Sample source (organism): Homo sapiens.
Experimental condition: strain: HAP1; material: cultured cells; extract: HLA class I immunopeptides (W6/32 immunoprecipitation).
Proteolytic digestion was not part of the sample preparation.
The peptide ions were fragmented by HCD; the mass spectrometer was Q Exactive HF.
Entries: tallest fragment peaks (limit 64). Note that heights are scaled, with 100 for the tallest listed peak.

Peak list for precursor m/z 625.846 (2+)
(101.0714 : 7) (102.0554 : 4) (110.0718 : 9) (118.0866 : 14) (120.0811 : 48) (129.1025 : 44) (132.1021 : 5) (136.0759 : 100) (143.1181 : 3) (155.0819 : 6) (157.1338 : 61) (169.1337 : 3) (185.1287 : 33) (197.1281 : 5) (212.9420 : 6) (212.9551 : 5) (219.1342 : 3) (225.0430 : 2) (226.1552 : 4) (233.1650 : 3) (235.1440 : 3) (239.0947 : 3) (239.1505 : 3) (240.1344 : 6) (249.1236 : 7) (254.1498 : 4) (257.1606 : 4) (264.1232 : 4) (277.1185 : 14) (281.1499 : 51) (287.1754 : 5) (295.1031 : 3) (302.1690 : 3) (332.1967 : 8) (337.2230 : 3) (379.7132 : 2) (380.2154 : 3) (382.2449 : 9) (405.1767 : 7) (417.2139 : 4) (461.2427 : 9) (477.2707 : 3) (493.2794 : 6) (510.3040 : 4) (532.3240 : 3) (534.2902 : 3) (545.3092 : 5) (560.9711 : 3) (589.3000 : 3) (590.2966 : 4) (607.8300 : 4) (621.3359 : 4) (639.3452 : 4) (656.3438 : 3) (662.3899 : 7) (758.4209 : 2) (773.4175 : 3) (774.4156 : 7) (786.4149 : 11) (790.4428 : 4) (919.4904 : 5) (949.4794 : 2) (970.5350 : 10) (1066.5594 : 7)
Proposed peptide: ALFEQKGPVYV (high)
Chemical formula: C60H91N13O16
Theoretical neutral mass: 1249.6707 Da
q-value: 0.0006
Organism: Homo sapiens
Neutral mass: 1249.677 Da
Annotation: Imm-Y 136.0759, a2 157.1338, y2 281.1499, Imm-F 120.0811, b2 185.1287, y1 118.0866, internal FE 277.1185, b9 970.5350, internal KGPV 382.2449, b4 461.2427, b3 332.1967, internal FEQ 405.1767, y9 1066.5594, Imm-Q 101.0714, b7 774.4156, internal FE-CO 249.1236, y6 662.3899, internal GP 155.0819, y8 919.4904, internal PV 197.1281, y7 790.4428, internal GPV 254.1498, Imm-E 102.0554, internal QK 257.1606, internal GPVY 417.2139, y4 477.2707, y3 380.2154, y7-NH3 773.4175, y5 534.2902, internal PV-CO 169.1337, b5 589.3000